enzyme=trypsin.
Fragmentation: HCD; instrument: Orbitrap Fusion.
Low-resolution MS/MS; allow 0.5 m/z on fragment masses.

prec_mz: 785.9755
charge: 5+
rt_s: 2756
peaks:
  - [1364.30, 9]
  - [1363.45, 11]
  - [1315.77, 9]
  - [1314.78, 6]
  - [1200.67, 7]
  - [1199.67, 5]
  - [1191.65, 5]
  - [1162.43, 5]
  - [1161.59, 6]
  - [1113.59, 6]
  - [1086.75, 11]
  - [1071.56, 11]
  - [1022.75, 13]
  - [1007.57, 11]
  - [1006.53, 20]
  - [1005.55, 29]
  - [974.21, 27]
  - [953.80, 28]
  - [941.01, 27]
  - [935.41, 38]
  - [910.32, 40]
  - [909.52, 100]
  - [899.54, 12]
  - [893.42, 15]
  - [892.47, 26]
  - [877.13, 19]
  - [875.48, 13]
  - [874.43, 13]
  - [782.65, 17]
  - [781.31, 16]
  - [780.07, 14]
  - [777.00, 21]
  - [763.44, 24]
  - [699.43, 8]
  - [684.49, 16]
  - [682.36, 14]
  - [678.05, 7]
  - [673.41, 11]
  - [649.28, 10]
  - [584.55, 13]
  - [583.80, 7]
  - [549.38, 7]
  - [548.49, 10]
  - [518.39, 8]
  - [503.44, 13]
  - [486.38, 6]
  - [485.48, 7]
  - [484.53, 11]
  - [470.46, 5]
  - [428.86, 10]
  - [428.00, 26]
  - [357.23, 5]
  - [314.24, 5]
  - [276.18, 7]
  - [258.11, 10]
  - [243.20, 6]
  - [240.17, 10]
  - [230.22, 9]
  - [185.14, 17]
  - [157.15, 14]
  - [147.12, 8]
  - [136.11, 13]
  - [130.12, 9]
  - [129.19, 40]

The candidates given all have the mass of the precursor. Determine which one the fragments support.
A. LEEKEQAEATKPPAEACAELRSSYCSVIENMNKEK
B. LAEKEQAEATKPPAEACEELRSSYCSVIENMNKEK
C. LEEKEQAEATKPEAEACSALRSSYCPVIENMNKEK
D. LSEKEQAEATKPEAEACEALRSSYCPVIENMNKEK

Option B. b and y ions matched to peaks: 15 for A, 24 for B, 17 for C and 17 for D.

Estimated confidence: almost certain
Peaks accounted for: 147.12 -> y1; 276.18 -> y2; 518.39 -> y4; 649.28 -> y5; 763.44 -> y6; 892.47 -> y7; 1005.55 -> y8; 503.44 -> y8++; 1315.77 -> y23++; 185.14 -> b2; 314.24 -> b3; 699.43 -> b6; 899.54 -> b8; 1071.56 -> b10; 1199.67 -> b11; 129.19 -> y1-H2O; 258.11 -> y2-H2O; 874.43 -> y7-H2O; 682.36 -> b6-NH3; 157.15 -> a2; 782.65 -> precursor-H2O^5; 136.11 -> imm(Y); 893.42 -> y7 13C; 1006.53 -> y8 13C